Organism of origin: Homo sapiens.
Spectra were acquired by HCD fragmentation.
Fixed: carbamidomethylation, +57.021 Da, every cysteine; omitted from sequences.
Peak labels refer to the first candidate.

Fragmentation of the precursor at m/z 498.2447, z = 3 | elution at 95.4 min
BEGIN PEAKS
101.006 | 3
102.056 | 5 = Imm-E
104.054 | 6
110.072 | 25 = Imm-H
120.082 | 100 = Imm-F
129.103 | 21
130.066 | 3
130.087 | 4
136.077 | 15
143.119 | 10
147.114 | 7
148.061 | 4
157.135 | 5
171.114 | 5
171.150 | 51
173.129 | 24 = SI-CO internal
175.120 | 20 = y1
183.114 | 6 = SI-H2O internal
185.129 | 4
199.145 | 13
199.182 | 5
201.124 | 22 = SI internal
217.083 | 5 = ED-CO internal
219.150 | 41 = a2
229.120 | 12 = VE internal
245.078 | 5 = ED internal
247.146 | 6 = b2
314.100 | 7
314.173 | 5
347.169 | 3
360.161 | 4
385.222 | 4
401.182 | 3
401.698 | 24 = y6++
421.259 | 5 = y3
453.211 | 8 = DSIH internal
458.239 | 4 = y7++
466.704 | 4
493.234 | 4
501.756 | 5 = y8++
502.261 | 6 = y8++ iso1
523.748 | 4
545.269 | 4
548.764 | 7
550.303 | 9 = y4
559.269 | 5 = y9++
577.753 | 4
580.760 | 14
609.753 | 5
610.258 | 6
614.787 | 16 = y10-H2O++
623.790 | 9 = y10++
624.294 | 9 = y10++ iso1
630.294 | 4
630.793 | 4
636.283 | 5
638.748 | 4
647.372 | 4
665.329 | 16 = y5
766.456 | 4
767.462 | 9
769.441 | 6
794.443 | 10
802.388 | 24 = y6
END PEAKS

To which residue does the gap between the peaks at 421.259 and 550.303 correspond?
The residue matching the gap of 129.044 is glutamate (E), residue mass 129.043.

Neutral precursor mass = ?
Neutral mass: 1491.712 Da; formula: (m/z − 1.00728) × 3.

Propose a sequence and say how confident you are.
1) FVEDSIHDEFVR, 99%